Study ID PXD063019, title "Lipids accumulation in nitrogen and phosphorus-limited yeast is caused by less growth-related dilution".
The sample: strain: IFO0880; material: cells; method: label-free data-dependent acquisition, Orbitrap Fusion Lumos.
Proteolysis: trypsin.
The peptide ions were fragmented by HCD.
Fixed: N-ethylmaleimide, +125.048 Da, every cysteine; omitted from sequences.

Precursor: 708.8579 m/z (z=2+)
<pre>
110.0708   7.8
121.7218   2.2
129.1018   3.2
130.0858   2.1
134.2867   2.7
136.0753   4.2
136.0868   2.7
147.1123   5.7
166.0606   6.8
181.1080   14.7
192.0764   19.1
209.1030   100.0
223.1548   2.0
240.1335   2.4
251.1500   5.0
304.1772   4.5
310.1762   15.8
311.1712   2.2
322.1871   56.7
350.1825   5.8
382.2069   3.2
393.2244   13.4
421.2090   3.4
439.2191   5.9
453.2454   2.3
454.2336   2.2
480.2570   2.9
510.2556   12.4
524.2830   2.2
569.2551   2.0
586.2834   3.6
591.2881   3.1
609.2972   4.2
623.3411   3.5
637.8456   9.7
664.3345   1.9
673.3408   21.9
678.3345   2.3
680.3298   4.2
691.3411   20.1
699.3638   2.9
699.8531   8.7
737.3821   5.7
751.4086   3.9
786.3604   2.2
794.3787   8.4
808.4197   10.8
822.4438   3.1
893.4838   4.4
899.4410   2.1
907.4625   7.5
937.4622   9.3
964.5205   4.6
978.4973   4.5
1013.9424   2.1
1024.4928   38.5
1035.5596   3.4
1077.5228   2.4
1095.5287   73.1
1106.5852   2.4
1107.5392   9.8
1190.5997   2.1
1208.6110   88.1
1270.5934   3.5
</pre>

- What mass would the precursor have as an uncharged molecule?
  A neutral mass of 1415.701 Da follows from (m/z − 1.00728) × 2.

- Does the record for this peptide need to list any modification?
  Nope.

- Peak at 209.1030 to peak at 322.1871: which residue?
  The gap comes to 113.0841. The residue that fits is leucine or isoleucine (L/I), residue mass 113.0841.

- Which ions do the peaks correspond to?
  147.1123  y1
310.1762  y2
439.2191  y3
510.2556  y4
623.3411  y5
737.3821  y6
808.4197  y7
937.4622  y8
1024.4928  y9
1095.5287  y10
1208.6110  y11
673.3408  y12^2
209.1030  b2
322.1871  b3
393.2244  b4
480.2570  b5
609.2972  b6
680.3298  b7
794.3787  b8
907.4625  b9
454.2336  b9^2
978.4973  b10
1107.5392  b11
1270.5934  b12
129.1018  y1-H2O
130.0858  y1-NH3
421.2090  y3-H2O
1077.5228  y10-H2O
1190.5997  y11-H2O
664.3345  y12-H2O^2
304.1772  b3-H2O
591.2881  b6-H2O
181.1080  a2
699.8531  precursor-H2O^2
223.1548  int(HL-CO)
251.1500  int(HL)
110.0708  Imm-H
136.0753  Imm-Y

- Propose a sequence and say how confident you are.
  AHLASEANIAEYK
Estimated probability: 99%